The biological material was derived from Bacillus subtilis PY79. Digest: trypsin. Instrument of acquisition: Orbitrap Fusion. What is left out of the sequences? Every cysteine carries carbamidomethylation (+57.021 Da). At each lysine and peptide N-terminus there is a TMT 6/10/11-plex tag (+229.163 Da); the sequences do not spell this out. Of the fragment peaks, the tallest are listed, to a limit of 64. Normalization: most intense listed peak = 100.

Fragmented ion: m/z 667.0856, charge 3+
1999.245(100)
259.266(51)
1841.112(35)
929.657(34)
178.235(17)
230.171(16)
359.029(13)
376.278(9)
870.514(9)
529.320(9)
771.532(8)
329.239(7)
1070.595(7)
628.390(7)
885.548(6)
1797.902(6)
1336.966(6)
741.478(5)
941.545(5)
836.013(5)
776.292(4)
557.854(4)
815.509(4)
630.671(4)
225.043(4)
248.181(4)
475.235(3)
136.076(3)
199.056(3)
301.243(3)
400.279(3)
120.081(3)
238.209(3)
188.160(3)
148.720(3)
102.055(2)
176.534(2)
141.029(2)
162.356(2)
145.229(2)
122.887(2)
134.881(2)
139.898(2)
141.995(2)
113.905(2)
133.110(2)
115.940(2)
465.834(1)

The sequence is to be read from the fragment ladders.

Precursor neutral mass is 1998.235 Da (m/z 667.0856, charge state 3+).

b series, N-terminal end first, starting from the mass of a proton (1.007):
b1 329.239: +328.232 = V with the terminal +229.16
b2 400.279: +71.040 = A
b3 529.320: +129.041 = E
b4 628.390: +99.070 = V
b5 741.478: +113.088 = L/I
b6 870.514: +129.036 = E
b7 941.545: +71.031 = A
b8 1070.595: +129.050 = E
Last b -> MH+ - H2O (whole peptide): 910.64 = an open gap

Putting the steps together: VAEVLEAE<910.64>. This is not a full sequence. I and L are not distinguished.

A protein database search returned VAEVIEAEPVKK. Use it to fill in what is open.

910.64 = PVK[+229.1629]K[+229.1629] (calculated 910.637)
The peptide's calculated mass is 1998.233 Da.

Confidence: 0.99
Annotated peaks:
ion	m/z
immonium E	102.06
intact tag	230.17
a1	301.24
b1	329.24
y1	376.28
b2	400.28
b3	529.32
b4	628.39
b5	741.48
y11^2	836.01
b6	870.51
y4	929.66
b7	941.55
b8	1070.60
precursor	1999.25